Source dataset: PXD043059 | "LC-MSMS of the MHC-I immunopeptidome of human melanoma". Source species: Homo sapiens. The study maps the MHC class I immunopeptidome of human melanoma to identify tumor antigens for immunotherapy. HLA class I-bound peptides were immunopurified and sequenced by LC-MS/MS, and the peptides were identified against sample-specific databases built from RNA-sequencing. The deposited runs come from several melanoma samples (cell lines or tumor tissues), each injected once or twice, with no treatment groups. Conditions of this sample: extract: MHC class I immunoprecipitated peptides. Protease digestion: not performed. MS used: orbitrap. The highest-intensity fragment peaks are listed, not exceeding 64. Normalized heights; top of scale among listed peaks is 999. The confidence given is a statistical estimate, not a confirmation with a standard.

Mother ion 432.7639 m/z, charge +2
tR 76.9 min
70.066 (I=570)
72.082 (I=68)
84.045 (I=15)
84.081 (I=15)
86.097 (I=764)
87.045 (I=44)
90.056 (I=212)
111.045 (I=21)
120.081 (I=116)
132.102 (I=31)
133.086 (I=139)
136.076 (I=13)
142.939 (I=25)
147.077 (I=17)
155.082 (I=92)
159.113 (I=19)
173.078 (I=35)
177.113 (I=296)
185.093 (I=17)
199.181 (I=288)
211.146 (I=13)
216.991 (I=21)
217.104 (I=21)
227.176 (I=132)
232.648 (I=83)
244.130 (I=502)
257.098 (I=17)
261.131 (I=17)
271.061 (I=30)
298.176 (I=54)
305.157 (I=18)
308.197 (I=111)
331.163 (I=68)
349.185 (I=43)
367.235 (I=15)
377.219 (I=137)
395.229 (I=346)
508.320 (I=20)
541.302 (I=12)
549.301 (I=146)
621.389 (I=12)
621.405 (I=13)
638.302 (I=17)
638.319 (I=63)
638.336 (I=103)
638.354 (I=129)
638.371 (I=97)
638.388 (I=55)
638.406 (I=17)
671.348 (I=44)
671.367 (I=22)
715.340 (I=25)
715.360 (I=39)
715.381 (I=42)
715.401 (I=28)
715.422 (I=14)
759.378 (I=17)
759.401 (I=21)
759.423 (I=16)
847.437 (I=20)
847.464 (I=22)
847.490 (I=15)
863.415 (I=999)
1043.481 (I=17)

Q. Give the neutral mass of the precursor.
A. In daltons, 863.513, from (m/z − 1.00728) × 2.

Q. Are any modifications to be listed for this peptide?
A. No modification to report.

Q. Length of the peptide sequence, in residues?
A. It contains 9 residues.

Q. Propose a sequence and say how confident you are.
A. LLPPLSPGA (prob. 99%)

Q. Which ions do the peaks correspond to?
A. 70.066 [Imm-P], 86.097 [Imm-L/I], 90.056 [y1], 147.077 [y2], 155.082 [int(PG)], 185.093 [int(SP)], 199.181 [a2], 211.146 [int(LP)], 227.176 [b2], 244.130 [y3], 298.176 [int(PLS)], 308.197 [int(LPP)], 331.163 [y4], 395.229 [int(PPLS)], 541.302 [y6], 549.301 [int(PPLSPG)], 638.354 [y7]

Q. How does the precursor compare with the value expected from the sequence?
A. The m/z calculates to 432.7631, so the error is +1.8 ppm.

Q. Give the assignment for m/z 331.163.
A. Identity of m/z 331.163: y4 - the last 4 residues (SPGA), charge 1+.